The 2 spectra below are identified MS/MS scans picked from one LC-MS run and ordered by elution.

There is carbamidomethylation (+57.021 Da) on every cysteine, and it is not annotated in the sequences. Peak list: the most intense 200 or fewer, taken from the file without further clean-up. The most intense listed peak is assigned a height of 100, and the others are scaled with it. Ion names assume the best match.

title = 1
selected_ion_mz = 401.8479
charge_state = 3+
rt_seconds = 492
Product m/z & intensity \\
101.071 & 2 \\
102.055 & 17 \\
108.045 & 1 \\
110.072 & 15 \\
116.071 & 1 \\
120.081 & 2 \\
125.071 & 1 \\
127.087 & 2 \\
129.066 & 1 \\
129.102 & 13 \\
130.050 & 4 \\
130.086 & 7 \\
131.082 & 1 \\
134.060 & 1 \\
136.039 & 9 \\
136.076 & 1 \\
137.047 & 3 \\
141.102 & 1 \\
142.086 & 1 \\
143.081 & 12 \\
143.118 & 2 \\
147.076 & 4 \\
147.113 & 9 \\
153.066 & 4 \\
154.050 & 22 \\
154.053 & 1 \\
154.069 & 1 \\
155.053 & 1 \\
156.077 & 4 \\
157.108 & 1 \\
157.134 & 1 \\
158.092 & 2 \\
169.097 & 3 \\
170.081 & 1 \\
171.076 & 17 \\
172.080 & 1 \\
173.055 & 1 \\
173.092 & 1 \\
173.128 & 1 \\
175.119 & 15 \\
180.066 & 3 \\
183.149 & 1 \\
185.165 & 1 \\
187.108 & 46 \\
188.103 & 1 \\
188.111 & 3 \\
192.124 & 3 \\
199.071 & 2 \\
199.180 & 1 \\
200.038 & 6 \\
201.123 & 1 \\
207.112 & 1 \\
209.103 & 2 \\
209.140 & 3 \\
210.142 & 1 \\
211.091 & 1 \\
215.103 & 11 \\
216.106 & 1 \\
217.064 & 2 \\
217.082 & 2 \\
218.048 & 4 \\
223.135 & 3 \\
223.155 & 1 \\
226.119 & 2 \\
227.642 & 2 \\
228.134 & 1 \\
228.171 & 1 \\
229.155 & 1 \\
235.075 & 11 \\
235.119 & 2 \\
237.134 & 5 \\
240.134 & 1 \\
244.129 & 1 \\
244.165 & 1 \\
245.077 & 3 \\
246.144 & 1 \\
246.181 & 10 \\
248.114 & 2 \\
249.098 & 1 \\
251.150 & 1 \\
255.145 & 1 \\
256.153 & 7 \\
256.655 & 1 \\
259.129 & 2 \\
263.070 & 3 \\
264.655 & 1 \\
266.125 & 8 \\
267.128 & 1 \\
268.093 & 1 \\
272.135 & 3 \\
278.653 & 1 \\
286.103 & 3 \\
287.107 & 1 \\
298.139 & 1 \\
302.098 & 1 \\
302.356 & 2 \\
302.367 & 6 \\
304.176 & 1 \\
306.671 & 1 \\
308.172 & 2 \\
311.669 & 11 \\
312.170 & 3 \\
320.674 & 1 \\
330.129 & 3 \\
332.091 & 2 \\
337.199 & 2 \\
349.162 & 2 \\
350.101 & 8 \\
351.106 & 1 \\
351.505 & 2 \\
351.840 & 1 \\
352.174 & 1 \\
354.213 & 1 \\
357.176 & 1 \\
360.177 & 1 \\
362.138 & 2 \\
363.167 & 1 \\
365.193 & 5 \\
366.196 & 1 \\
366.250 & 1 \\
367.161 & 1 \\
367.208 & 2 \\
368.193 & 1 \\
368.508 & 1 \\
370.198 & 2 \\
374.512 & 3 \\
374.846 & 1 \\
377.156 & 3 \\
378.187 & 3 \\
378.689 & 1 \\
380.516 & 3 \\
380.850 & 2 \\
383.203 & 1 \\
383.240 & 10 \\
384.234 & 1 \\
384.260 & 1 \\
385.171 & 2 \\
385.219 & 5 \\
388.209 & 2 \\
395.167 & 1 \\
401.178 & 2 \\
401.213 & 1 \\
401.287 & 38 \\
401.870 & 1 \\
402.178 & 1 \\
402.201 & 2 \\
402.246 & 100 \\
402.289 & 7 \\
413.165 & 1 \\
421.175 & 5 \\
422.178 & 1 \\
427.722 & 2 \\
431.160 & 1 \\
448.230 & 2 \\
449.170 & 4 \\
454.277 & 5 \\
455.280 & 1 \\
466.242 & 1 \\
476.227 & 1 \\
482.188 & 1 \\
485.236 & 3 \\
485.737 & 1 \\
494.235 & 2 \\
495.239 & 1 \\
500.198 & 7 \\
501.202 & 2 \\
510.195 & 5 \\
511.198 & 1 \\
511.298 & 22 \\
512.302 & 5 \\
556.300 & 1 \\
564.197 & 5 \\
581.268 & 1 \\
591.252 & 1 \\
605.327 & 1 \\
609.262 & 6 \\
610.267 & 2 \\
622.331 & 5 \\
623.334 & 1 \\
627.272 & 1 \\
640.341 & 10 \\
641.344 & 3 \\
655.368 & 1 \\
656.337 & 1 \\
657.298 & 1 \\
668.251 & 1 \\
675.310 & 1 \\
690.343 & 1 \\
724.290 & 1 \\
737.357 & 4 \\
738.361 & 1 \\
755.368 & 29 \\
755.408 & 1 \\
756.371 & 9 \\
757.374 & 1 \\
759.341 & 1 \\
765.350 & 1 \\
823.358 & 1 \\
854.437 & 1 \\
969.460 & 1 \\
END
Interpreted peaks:
- y1, 147.113
- y2, 246.181
- y3, 383.240
- y3++, 192.124
- y4, 454.277
- y4++, 227.642
- y5, 511.298
- y5++, 256.153
- y6, 640.341
- y6++, 320.674
- y7, 755.368
- y7++, 378.187
- y8, 854.437
- y8++, 427.722
- y9, 969.460
- y9++, 485.236
- b2, 235.075
- b3, 350.101
- b4, 449.170
- b5, 564.197
- y1-H2O, 129.102
- y1-NH3, 130.086
- y2-H2O, 228.171
- y2-NH3, 229.155
- y6-H2O, 622.331
- y6-H2O++, 311.669
- y7-H2O, 737.357
- y9-H2O++, 476.227
- b2-CH4SO, 171.076
- b2-H2O, 217.064
- b3-CH4SO, 286.103
- b3-H2O, 332.091
- b4-CH4SO, 385.171
- b4-H2O, 431.160
- b5-CH4SO, 500.198
- a4, 421.175
- parent-CH4SO+++, 380.516
- internal-GAH, 266.125
- internal-DEG, 302.098
- internal-AHV, 308.172
- internal-DVD, 330.129
- internal-M[+15.9949]DV, 362.138
- internal-GAHV, 365.193
- internal-EGAH, 395.167
- immonium E, 102.055
- immonium H, 110.072
- b2-CH4SO isotope, 172.080
- y5++ isotope, 256.655
- internal-GAH isotope, 267.128
- b3-CH4SO isotope, 287.107
- y6-H2O++ isotope, 312.170
- b3 isotope, 351.106
- internal-GAHV isotope, 366.196
- y7++ isotope, 378.689
- parent-CH4SO+++ isotope, 380.850
- a4 isotope, 422.178
- y4 isotope, 455.280
- y9++ isotope, 485.737
- b5-CH4SO isotope, 501.202
- y5 isotope, 512.302
- y6-H2O isotope, 623.334
- y6 isotope, 641.344
- y7-H2O isotope, 738.361
- y7 isotope, 756.371
- y7 2nd isotope, 757.374
Sequences that fit:
1) SM[+15.9949]DVDEGAHVK [confident]
Chemical formula: C48H78N14O20S; Calculated mass: 1202.5238 Da; Precursor neutral mass: 1202.522 Da; Residues whose order the peaks leave open: S1-M2

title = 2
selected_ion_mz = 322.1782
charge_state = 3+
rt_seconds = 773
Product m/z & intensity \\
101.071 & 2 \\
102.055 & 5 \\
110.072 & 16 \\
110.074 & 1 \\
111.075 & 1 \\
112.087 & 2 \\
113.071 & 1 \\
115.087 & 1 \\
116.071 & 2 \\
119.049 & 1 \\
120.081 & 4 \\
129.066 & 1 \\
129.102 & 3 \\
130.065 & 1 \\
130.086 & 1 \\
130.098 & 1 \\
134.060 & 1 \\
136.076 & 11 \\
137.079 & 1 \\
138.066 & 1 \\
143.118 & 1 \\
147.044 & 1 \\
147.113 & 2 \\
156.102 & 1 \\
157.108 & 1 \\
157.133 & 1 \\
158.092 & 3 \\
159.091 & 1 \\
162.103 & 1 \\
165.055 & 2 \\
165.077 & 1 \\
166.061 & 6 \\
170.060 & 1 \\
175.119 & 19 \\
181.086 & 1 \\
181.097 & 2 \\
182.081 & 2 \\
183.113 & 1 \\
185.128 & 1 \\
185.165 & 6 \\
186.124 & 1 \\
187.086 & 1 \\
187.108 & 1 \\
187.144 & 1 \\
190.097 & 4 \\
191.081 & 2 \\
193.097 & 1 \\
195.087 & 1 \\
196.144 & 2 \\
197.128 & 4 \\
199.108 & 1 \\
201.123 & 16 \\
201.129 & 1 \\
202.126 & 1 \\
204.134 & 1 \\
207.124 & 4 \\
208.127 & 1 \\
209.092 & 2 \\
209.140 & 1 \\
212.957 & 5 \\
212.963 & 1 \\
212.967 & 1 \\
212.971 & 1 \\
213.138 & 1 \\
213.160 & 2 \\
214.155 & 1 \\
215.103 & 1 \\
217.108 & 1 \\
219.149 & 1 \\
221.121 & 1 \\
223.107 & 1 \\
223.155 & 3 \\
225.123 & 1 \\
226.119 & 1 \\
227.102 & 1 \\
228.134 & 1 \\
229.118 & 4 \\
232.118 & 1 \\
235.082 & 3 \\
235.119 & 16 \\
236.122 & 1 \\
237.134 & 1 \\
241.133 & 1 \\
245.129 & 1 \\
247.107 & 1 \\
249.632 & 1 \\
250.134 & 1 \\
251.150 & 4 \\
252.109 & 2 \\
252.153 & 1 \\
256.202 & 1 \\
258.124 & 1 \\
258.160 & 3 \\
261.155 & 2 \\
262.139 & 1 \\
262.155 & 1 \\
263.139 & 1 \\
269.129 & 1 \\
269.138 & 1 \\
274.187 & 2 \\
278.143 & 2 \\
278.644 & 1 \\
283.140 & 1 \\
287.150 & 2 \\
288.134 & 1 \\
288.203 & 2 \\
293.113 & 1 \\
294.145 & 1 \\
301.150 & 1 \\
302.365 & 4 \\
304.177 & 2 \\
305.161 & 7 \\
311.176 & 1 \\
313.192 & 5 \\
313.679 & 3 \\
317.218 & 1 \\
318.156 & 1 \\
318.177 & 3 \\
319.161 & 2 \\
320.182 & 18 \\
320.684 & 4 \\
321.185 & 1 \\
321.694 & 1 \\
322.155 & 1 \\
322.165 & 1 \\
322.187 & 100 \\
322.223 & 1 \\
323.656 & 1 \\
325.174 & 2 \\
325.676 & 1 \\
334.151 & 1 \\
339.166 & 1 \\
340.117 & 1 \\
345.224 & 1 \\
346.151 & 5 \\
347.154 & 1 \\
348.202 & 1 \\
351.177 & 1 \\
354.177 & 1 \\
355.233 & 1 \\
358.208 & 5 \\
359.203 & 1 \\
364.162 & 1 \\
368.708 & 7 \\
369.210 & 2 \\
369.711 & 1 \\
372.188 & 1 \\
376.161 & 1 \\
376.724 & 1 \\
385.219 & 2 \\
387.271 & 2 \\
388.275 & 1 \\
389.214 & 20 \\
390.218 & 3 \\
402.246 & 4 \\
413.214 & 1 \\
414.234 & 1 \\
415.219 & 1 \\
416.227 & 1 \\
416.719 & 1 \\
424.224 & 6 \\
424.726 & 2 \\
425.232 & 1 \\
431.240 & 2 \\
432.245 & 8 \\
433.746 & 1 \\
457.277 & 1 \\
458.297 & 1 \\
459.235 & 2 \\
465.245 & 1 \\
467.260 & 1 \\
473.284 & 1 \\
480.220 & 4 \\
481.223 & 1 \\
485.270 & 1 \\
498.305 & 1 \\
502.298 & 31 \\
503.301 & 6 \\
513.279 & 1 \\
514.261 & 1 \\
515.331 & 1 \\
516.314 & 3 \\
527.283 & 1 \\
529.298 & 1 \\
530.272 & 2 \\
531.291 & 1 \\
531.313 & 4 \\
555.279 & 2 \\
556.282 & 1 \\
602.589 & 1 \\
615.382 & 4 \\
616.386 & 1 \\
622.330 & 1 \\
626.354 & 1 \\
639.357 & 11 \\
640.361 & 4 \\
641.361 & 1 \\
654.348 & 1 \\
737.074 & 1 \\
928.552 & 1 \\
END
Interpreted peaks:
- y1, 175.119
- y2, 318.177
- y3, 389.214
- y4, 502.298
- y5, 639.357
- y5++, 320.182
- y6++, 368.708
- b2, 229.118
- b4++, 232.118
- y1-H2O, 157.108
- y1-NH3, 158.092
- y2-NH3, 301.150
- y3-NH3, 372.188
- y4-NH3, 485.270
- y5-NH3, 622.330
- y5-H2O++, 311.176
- y7-H2O++, 424.224
- a2, 201.123
- internal-LA-CO, 157.133
- internal-LA, 185.128
- internal-AE[+14.0157]-CO, 187.108
- internal-EP-CO, 199.108
- internal-PH-CO, 207.124
- internal-EP-H2O, 209.092
- internal-AE[+14.0157], 215.103
- internal-HL-CO, 223.155
- internal-EP, 227.102
- internal-PH, 235.119
- internal-HL, 251.150
- internal-HLA, 322.187
- internal-EPH-H2O, 346.151
- internal-PHL, 348.202
- internal-EPH, 364.162
- internal-HLAE[+14.0157], 465.245
- immonium E, 102.055
- immonium H, 110.072
- immonium R-NH3, 112.087
- immonium H isotope, 111.075
- a2 isotope, 202.126
- internal-PH-CO isotope, 208.127
- internal-PH isotope, 236.122
- internal-HL isotope, 252.153
- y5++ isotope, 320.684
- y5++ 2nd isotope, 321.185
- internal-EPH-H2O isotope, 347.154
- y6++ isotope, 369.210
- y6++ 2nd isotope, 369.711
- y3 isotope, 390.218
- y7-H2O++ isotope, 424.726
- y4 isotope, 503.301
- y5 isotope, 640.361
- y5 2nd isotope, 641.361
Sequences that fit:
1) VEPHLAE[+14.0157]R [fairly confident]
Chemical formula: C42H69N13O13; Calculated mass: 963.5138 Da; Precursor neutral mass: 963.513 Da; Residues whose order the peaks leave open: V1-E2

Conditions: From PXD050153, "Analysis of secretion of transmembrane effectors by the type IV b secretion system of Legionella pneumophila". Derived from Legionella pneumophila. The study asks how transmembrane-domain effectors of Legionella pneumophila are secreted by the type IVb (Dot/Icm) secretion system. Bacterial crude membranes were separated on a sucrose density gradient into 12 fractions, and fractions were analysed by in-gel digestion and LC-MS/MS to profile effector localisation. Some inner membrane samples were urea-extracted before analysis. The digestion used trypsin. Which instrument and fragmentation? Q Exactive and HCD.